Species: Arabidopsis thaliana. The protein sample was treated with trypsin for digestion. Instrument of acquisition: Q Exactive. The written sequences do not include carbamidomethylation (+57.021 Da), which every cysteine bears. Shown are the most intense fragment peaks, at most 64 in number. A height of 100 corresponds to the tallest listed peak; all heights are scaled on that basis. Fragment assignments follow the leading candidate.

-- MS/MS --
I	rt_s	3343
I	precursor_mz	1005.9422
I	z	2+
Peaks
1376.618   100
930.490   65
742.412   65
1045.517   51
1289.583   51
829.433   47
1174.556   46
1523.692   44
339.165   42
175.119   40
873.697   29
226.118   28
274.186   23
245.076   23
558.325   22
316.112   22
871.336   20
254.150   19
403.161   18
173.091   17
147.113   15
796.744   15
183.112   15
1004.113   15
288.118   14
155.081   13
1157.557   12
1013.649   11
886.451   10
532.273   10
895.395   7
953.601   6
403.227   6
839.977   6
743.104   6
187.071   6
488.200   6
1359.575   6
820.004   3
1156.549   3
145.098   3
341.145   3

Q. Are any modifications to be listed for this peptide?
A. The answer is no.

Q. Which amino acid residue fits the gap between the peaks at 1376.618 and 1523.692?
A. gap=147.074; residue=phenylalanine (F); residue mass=147.068

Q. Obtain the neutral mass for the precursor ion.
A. Neutral mass: 2009.870 Da; formula: (m/z − 1.00728) × 2.

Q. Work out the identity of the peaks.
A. 175.119 y1 +R, 274.186 y2 +V, 403.227 y3 +E, 532.273 y4 +E, 742.412 y6 +PI, 829.433 y7 +S, 930.490 y8 +T, 1045.517 y9 +D, 1174.556 y10 +E, 1289.583 y11 +D, 1376.618 y12 +S, 1523.692 y13 +F, 173.091 b2 +AT, 488.200 b5 +ADE, 1156.549 y10-H2O, 1359.575 y12-NH3, 155.081 b2-H2O, 226.118 b3-H2O, 341.145 b4-H2O, 145.098 a2, 187.071 int AD, 245.076 int DE, 288.118 int TAD, 316.112 int ADE

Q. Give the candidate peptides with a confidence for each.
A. ATADEFSDEDTSPIEEVR (prob. 0.99)

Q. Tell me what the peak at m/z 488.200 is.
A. m/z 488.200 is b5: the first 5 residues (ATADE), charge 1+.

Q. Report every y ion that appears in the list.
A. y1, y2, y3, y4, y6, y7, y8, y9, y10, y11, y12 and y13.

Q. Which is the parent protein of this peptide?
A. Oligopeptide transporter 4 (OPT4, Q9FME8), residues 2 to 19 (not unique: other genes encoding it, 3).